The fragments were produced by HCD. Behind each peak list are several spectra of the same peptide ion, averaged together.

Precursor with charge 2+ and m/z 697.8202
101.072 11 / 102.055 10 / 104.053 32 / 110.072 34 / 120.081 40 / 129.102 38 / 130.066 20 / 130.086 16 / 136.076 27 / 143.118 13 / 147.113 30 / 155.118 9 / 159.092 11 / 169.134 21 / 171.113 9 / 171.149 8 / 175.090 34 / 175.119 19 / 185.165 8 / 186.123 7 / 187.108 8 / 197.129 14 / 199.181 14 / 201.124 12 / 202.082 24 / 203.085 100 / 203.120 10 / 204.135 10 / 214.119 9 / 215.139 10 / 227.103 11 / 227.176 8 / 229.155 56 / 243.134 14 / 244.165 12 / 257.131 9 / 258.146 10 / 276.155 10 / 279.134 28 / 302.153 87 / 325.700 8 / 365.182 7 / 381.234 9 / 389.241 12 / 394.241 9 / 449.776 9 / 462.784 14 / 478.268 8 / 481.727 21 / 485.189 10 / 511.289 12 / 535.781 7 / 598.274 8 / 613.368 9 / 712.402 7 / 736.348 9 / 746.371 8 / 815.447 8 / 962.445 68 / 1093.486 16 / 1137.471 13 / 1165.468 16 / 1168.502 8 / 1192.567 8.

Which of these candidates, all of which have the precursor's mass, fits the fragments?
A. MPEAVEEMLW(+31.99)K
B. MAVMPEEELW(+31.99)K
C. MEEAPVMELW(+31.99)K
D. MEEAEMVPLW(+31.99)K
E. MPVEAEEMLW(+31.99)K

Option B, MAVMPEEELW(+31.99)K. Ion matches (b and y): 3 for A, 10 for B, 3 for C, 3 for D and 3 for E.

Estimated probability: 99%
Explained peaks: immonium E = 102.055 | immonium M = 104.053 | y1-H2O+ = 129.102 | y1-NH3+ = 130.086 | y1+ = 147.113 | immonium W = 159.092 | a2+ = 175.090 | b2+ = 203.085 | b3+ = 302.153 | y2+ = 365.182 | y3+ = 478.268 | y7++ = 481.727 | int. PEEE = 485.189 | int. PEEEL = 598.274 | y5+ = 736.348 | y7+ = 962.445 | y8+ = 1093.486 | y9+ = 1192.567